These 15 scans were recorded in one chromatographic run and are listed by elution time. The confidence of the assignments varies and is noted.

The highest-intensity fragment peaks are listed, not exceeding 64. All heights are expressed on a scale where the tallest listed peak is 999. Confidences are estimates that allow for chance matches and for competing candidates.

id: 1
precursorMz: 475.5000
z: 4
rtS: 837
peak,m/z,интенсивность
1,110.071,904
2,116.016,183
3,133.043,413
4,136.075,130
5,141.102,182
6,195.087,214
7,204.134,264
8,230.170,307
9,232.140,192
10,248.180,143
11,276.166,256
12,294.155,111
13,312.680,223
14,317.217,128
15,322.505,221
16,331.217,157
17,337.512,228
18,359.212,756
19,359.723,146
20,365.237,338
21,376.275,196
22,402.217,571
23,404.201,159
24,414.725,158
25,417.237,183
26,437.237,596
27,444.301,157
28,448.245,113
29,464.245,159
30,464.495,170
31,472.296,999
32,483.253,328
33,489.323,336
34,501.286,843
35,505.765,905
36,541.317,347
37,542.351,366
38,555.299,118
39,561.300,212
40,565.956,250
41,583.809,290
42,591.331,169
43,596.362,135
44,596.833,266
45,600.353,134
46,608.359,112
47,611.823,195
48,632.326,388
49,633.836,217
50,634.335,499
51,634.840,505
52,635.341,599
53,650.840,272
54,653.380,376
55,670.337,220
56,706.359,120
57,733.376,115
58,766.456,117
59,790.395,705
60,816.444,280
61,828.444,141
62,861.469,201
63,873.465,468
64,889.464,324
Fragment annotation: no assignments
Plausible peptides: no peptide assigned

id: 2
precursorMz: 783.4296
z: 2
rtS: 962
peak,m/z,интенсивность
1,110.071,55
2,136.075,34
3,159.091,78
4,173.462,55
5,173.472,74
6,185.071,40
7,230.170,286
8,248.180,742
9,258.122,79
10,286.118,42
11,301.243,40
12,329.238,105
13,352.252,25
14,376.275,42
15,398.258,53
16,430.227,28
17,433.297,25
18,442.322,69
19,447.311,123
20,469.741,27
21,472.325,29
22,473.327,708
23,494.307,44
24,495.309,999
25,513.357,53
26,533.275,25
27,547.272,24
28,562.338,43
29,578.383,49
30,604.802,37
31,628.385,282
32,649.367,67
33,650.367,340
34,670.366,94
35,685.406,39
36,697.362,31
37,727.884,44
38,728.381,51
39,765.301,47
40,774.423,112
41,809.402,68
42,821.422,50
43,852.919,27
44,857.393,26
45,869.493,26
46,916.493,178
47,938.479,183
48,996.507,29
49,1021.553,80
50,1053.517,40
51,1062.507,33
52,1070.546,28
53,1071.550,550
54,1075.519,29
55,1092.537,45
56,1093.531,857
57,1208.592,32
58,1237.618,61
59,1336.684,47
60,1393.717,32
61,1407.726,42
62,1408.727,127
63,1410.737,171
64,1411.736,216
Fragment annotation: cleaved tag 230.170, a1 301.243, b1 329.238, y1 376.275, b2 442.322, y7^2 469.741, y2 473.327, b3 513.357, b4 628.385, b5 685.406, y4 697.362, prec-18^2 774.423, b7 869.493, y7 938.479, b9-18 1075.519, b9 1093.531, y10 1237.618
Plausible peptides:
1) [TMT6plex]-VLADGPSSDPK[TMT6plex] with a sodium ion in place of a proton (+21.982 Da); the site is not settled, probability 0.90

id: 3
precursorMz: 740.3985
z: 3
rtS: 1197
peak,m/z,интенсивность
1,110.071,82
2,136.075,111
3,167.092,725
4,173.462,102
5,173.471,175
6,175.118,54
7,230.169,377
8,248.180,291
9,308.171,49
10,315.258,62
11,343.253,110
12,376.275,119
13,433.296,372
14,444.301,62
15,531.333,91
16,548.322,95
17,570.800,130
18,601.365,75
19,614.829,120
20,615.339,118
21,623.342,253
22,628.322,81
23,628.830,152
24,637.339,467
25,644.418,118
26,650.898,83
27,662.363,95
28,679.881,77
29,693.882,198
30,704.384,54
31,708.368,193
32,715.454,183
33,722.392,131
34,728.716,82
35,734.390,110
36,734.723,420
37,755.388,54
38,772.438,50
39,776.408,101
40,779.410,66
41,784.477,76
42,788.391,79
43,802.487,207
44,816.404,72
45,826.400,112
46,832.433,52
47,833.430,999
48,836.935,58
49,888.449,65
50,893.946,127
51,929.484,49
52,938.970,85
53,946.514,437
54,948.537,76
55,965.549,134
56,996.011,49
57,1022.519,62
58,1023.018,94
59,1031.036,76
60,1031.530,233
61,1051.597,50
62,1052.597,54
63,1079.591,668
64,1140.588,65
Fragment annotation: imm H 110.071, imm Y 136.075, cleaved tag 230.169, internal-H[Carbamidomethyl]L 308.171, a1 315.258, b1 343.253, y1 376.275, y2 433.296, b2 444.301, b3 531.333, y3 548.322, y8^2 570.800, b9-17^2 628.830, b9^2 637.339, b4 644.418, y4 662.363, b10^2 693.882, b5 715.454, b11^2 722.392, prec-18^3 734.390, prec-17^3 734.723, y5 776.408, b12^2 779.410, b6-18 784.477, y12^2 788.391, b6 802.487, y6-17 816.404, y6 833.430, y14^2 888.449, b14^2 893.946, y7-17 929.484, y15^2 938.970, y7 946.514, b7 965.549, a8 1051.597, a8 M+1 1052.597, b8 1079.591, y8 1140.588
Plausible peptides:
1) [TMT6plex]-LTSIASYNH[Carbamidomethyl]LGNNDGK[TMT6plex], probability 0.90

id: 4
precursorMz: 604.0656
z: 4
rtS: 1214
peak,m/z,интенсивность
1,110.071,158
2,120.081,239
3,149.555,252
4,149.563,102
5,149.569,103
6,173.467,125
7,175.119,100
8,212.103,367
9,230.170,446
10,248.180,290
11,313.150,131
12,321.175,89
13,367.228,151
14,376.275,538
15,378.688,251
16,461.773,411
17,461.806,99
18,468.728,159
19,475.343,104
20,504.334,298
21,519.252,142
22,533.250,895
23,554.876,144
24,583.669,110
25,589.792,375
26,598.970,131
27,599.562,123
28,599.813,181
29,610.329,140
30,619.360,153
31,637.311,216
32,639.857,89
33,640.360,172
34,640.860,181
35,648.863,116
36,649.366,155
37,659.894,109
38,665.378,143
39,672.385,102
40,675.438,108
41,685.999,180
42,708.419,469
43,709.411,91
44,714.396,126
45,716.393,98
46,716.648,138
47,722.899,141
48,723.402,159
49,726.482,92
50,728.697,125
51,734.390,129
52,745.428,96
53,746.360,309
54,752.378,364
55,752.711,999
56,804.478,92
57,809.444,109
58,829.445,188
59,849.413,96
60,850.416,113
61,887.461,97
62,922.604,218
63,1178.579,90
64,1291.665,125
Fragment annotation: imm F 120.081, cleaved tag 230.170, y3^2 321.175, y1 376.275, y4^2 378.688, b4^2 461.773, y2 504.334, prec-18^4 599.562, prec-17^4 599.813, b8-18^2 639.857, b8^2 648.863, b8^2 M+1 649.366, y11^2 746.360, b11^2 829.445
Plausible peptides:
1) [TMT6plex]-GK[TMT6plex]YDVTSSFVDDDQK[TMT6plex] with a sodium ion in place of a proton (+21.982 Da); the site is not settled, probability 0.40
2) anything else, probability 0.60

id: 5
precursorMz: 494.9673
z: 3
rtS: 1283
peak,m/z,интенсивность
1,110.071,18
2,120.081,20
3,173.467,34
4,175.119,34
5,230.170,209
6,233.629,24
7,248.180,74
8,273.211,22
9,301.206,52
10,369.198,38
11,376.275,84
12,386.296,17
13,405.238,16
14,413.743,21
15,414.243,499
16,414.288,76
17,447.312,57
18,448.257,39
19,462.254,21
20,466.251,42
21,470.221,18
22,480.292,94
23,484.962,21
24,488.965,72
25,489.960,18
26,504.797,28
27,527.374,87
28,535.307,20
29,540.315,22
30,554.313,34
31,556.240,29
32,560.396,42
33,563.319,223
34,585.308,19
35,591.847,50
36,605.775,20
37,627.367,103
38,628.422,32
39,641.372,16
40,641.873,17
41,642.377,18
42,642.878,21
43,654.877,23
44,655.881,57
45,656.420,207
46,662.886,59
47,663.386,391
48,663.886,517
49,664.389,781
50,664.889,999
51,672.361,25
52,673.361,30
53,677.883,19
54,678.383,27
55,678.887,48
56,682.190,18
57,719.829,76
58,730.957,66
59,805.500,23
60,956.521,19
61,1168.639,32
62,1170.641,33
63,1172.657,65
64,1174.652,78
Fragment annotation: cleaved tag 230.170, a1 273.211, b1 301.206, y1 376.275, a2 386.296, b2 414.288, y2 447.312, prec-18^3 488.965, b3 527.374, y8^2 535.307, y3 560.396, y9^2 591.847, y6 805.500, y7 956.521
Plausible peptides:
1) [TMT6plex]-ALIEGSTLAK[TMT6plex] + a sodium ion in place of a proton (+21.982 Da) (site open), probability 0.40
2) anything else, probability 0.60

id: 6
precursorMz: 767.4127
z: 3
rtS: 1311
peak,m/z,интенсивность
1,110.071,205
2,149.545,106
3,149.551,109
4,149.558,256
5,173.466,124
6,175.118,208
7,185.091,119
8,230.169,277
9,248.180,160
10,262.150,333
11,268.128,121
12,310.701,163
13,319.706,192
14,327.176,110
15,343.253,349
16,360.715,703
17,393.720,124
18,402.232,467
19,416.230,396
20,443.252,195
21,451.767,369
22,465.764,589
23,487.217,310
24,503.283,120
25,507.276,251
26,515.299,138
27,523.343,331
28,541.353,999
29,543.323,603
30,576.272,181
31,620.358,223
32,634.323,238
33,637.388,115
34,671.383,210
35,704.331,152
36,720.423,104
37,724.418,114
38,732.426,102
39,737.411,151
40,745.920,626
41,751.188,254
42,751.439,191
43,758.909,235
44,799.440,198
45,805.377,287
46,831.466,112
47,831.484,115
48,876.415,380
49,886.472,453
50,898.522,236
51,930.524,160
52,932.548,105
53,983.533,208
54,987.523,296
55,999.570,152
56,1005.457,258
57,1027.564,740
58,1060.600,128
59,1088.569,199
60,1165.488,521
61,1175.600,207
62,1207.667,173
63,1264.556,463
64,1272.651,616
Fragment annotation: y1 175.118, cleaved tag 230.169, b1 343.253, internal-PPYE 487.217, b3-18 523.343, b3 541.353, y5 543.323, y6 671.383, y7 799.440, y8 886.472, b6 898.522, y9 987.523, a7 999.570, b7 1027.564, y10 1088.569, y11 1175.600, y12 1272.651
Plausible peptides:
1) [TMT6plex]-LPTPPYEPSTTSQQPLSAR with an M+1 precursor, probability 0.99

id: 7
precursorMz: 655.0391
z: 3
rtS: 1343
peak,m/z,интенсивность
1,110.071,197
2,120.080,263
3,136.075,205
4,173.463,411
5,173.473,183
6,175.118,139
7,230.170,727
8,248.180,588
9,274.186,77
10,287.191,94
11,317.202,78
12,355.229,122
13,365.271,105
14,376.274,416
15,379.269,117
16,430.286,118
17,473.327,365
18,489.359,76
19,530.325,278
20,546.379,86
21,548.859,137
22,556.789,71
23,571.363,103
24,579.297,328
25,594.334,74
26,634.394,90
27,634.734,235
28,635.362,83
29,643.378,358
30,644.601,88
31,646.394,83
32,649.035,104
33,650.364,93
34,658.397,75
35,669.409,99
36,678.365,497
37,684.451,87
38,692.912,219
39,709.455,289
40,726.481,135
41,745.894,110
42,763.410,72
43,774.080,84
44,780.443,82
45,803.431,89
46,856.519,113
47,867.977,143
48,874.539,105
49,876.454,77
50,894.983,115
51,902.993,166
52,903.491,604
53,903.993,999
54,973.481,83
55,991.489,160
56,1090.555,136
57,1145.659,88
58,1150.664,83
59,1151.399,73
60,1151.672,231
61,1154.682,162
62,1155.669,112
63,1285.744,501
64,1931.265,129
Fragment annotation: imm F 120.080, imm Y 136.075, cleaved tag 230.170, b1 287.191, y4-17^2 355.229, y1 376.274, y2 473.327, y7^2 530.325, b3 579.297, y9^2 643.378, prec-18^3 649.035, b4 678.365, y10^2 692.912, y4-17 709.455, y4 726.481, b11^2 745.894, y5-17 856.519, b7-18 973.481, b7 991.489, b8 1090.555, y9 1285.744
Plausible peptides:
1) [TMT6plex]-GYQ[Deamidated]VPESVFPRPK[TMT6plex], probability 0.98

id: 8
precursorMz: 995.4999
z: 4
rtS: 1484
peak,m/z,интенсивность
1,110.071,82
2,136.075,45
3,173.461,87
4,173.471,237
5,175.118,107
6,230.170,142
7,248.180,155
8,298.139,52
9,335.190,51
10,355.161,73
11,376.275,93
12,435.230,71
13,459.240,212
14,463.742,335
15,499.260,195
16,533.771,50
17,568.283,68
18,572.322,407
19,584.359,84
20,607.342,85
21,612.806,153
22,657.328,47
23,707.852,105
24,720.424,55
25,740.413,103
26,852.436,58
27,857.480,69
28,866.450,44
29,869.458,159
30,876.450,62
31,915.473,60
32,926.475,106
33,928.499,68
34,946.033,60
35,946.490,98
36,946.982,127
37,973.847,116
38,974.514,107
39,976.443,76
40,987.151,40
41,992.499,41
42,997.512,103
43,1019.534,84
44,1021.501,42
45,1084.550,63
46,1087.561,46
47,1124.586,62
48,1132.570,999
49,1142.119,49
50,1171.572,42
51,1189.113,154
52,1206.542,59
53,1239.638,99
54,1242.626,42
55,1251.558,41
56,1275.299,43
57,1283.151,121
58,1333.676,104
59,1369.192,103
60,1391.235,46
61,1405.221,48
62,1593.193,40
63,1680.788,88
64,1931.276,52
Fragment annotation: imm Y 136.075, y1 175.118, cleaved tag 230.170, internal-PAE 298.139, internal-PAEG 355.161, b4 572.322, internal-PEK[TMT6plex] 584.359, b6 740.413, b7 869.458, b8 926.475, y8 976.443, b9 997.512, y15^2 1019.534, b10 1084.550, y17^2 1132.570, b11 1171.572, y18^2 1189.113, y10 1206.542, y19^2 1239.638, b12 1242.626, y20^2 1283.151, y21^2 1333.676, y22^2 1369.192, y14 1680.788
Plausible peptides:
1) [TMT6plex]-SSPAPAEGASSAATSTIPEK[TMT6plex]PTYLTEGESQVWDR, probability 0.99

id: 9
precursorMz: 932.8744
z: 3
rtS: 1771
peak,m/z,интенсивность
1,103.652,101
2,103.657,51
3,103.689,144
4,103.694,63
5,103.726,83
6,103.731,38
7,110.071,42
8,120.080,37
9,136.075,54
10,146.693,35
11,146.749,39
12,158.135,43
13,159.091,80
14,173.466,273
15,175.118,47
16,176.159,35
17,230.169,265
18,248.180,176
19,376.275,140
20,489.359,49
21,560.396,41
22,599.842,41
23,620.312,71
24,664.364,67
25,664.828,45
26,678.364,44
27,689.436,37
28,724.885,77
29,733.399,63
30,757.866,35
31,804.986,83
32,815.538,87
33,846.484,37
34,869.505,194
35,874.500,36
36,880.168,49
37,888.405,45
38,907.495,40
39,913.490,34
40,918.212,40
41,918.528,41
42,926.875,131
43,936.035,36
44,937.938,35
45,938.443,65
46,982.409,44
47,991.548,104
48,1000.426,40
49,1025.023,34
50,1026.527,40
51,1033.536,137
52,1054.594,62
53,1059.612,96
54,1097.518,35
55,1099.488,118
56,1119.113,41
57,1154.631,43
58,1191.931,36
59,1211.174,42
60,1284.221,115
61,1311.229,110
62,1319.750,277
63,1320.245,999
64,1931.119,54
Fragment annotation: cleaved tag 230.169, y1 376.275, y2 489.359, y3 560.396, y4 689.436, y10^2 804.986, b3 815.538, y11^2 869.505, prec-18^3 926.875, y13^2 991.548, b12^2 1054.594, b5 1059.612, b13^2 1119.113, b14^2 1154.631, b15^2 1211.174
Plausible peptides:
1) [TMT6plex]-LK[TMT6plex]DEDEALK[TMT6plex]NLEEAIK[TMT6plex] with a sodium ion in place of a proton (+21.982 Da) (unlocalised), probability 0.40
2) anything else, probability 0.60

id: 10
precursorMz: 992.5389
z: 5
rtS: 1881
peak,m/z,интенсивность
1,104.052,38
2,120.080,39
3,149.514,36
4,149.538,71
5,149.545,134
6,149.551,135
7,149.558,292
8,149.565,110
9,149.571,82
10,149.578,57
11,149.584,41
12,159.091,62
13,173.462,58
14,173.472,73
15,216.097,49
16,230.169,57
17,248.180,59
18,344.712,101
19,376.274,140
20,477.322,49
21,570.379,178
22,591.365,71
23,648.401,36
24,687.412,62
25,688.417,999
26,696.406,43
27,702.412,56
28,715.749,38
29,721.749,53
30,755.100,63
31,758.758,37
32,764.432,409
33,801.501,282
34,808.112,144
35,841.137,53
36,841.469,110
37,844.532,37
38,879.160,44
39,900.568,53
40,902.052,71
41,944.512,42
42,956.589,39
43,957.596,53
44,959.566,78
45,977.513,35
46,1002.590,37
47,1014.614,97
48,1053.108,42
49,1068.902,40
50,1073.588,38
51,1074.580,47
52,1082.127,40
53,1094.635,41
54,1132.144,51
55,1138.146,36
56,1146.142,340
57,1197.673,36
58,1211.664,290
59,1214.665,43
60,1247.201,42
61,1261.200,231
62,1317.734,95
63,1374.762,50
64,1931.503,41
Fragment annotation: imm M 104.052, imm F 120.080, imm W 159.091, internal-NT 216.097, cleaved tag 230.169, y4^2 344.712, y1 376.274, y2 477.322, y3 591.365, y4 688.417, b13^3 702.412, b15^3 764.432, y5 801.501, b16^3 808.112, b17^3 841.137, b17^3 M+1 841.469, b9^2 844.532, y6 900.568, b10^2 902.052, b12^2 1002.590, y7 1014.614, b13^2 1053.108, b15^2 1146.142, b16^2 1211.664, b17^2 1261.200, b18^2 1317.734, b19^2 1374.762
Plausible peptides:
1) [TMT6plex]-LK[TMT6plex]K[TMT6plex]PLAGEYDNSTGEMVINTEW[Oxidation]GSFDNQLNVLPNTK[TMT6plex] with an M+3 precursor, probability 0.90

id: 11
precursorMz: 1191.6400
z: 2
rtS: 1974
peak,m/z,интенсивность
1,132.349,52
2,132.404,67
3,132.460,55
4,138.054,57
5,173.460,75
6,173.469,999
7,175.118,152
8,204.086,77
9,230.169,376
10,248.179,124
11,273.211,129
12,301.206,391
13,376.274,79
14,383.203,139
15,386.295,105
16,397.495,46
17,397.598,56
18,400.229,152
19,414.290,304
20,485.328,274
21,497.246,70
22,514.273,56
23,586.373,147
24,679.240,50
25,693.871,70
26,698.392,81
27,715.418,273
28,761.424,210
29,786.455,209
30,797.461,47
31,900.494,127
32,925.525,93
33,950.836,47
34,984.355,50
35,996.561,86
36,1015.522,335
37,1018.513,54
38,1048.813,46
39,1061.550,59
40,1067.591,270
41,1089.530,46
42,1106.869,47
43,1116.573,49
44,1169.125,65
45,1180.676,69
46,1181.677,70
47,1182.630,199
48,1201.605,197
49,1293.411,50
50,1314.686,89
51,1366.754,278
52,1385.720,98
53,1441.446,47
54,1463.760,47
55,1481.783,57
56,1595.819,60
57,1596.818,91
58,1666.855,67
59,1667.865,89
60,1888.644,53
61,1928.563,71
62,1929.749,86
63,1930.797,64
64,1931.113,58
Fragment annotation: y1 175.118, cleaved tag 230.169, a1 273.211, b1 301.206, y3-17 383.203, a2 386.295, y3 400.229, b2 414.290, b3 485.328, y4-17 497.246, y4 514.273, b4 586.373, y6 698.392, b5 715.418, b6 786.455, y7 797.461, b7 900.494, y8 925.525, y9 996.561, b8 1015.522, y10 1067.591, y11 1180.676, y11 M+1 1181.677, prec-17^2 1182.630, b9 1201.605, b10 1314.686, y12 1366.754, b11 1385.720, y13-18 1463.760, y13 1481.783, y14 1595.819, y14 M+1 1596.818, y15 1666.855, y15 M+1 1667.865
Plausible peptides:
1) [TMT6plex]-ALATEANDWLAAQVALNPQR with an M+1 precursor, probability 0.99

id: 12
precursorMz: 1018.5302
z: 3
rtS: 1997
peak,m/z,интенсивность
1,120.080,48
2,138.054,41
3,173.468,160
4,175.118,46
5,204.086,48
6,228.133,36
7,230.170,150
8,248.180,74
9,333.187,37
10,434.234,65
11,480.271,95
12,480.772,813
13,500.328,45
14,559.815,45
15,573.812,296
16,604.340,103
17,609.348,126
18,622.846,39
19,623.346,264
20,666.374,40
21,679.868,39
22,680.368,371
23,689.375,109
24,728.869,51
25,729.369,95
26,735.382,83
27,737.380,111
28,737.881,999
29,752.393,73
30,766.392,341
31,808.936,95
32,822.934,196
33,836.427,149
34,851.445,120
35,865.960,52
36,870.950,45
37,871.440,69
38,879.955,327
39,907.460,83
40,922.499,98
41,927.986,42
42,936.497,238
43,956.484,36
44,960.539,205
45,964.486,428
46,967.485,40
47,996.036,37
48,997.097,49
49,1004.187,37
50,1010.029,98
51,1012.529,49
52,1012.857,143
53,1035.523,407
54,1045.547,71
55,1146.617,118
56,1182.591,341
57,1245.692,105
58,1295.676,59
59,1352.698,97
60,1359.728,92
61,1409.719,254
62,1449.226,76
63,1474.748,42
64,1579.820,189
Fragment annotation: imm F 120.080, y1 175.118, internal-GIG 228.133, cleaved tag 230.170, y3 333.187, y4 434.234, b4^2 480.772, b5^2 573.812, y6 604.340, b6^2 623.346, b7^2 680.368, b8-18^2 728.869, b8-17^2 729.369, y7 735.382, b8^2 737.881, b9^2 766.392, b10^2 822.934, y8 836.427, b11^2 851.445, b12-18^2 870.950, b12-17^2 871.440, b12^2 879.955, y9 907.460, b13-17^2 927.986, b13^2 936.497, b4 960.539, y10 964.486, b14^2 1010.029, prec-18^3 1012.529, prec-17^3 1012.857, y11 1035.523, b15^2 1045.547, b5 1146.617, y12 1182.591, b6 1245.692, y13 1295.676, y14 1352.698, b7 1359.728, y15 1409.719, b8 1474.748, y17 1579.820
Plausible peptides:
1) [TMT6plex]-EK[TMT6plex]EDWVNN[Deamidated]GIGGLFAGATMGLTTGR, probability 0.95

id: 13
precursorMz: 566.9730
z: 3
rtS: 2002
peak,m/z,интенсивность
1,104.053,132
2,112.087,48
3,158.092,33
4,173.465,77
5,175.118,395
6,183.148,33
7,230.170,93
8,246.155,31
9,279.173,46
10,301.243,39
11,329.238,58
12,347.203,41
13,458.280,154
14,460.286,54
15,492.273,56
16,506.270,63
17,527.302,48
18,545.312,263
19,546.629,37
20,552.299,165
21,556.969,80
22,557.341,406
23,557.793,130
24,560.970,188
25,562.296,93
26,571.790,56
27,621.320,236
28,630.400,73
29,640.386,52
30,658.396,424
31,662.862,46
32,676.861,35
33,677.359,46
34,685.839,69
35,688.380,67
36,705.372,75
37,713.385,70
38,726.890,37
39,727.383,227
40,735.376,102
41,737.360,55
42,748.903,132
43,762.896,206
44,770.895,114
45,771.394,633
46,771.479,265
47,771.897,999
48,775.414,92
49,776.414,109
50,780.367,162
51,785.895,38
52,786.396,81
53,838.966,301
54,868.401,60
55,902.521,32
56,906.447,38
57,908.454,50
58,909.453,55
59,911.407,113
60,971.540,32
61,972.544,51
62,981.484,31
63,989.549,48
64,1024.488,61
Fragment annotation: no assignments
Plausible peptides: unknown

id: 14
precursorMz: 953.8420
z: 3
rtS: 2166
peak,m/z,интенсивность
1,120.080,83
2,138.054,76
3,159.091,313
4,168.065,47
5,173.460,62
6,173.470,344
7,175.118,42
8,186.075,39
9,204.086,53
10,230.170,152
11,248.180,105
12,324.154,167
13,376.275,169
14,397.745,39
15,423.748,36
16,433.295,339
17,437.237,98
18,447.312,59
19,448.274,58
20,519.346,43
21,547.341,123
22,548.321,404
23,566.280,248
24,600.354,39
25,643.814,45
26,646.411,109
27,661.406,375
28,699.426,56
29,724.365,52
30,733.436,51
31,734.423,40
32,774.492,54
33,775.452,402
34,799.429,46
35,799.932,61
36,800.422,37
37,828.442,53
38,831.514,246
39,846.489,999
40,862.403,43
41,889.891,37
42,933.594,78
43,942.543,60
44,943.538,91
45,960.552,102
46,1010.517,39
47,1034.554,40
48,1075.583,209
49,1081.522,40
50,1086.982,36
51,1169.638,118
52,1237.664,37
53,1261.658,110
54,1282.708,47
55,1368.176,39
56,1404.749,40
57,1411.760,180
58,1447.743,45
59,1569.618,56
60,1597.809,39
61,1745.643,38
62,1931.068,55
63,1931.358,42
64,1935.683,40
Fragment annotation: imm F 120.080, imm W 159.091, cleaved tag 230.170, internal-PPE 324.154, y1 376.275, y2 433.295, internal-PPEL 437.237, b2 448.274, a3 519.346, b3 547.341, y3 548.321, internal-PPELE 566.280, b4 646.411, y4 661.406, y10^2 724.365, y5 774.492, b5 775.452, y6 831.514, b6 846.489, y7-18 942.543, b7 943.538, y7 960.552, y8 1075.583, b9 1169.638, y9 1261.658, b10 1282.708, b11 1411.760, y10 1447.743
Plausible peptides:
1) [TMT6plex]-AFVVEAPPELEWWDEGLIDGK[TMT6plex] with an M+1 precursor, probability 0.99

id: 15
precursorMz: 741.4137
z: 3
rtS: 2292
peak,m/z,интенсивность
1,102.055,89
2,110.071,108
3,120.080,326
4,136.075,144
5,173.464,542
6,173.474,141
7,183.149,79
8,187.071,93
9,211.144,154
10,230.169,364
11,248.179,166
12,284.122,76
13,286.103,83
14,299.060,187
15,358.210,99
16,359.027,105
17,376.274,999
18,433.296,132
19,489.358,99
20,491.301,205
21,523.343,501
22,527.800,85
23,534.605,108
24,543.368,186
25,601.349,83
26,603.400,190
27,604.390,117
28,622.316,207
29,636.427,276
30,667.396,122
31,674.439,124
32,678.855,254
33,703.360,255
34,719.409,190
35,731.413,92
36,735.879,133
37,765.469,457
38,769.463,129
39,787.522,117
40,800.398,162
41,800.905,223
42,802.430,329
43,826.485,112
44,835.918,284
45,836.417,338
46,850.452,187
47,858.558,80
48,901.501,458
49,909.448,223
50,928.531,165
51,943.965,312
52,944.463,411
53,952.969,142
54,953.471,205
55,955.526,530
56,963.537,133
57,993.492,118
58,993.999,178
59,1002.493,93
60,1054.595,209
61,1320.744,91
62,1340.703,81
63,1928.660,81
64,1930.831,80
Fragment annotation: imm E 102.055, imm F 120.080, cleaved tag 230.169, internal-PEG 284.122, y1 376.274, y2 523.343, b3 543.368, y3 636.427, y4 765.469, b5 769.463, b6 826.485, b7 955.526, b8 1054.595
Plausible peptides:
1) [TMT6plex]-LVTPEGEVTDSVELFK[TMT6plex] with an M+1 precursor, probability 0.99

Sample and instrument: The analysed material came from Thermochaetoides thermophila. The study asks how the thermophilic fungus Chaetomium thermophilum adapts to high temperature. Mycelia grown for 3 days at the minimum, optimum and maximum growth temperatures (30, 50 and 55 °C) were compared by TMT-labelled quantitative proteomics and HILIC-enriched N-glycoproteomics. The sample: strain: CGMCC 3.17990; material: mycelium; medium: CCM medium; time: 3 days growth; temperature: 30, 50 and 55 °C mixed in one TMT set; fraction: 12. Protease used: trypsin. Instrument: Q Exactive Plus; fragmentation: HCD.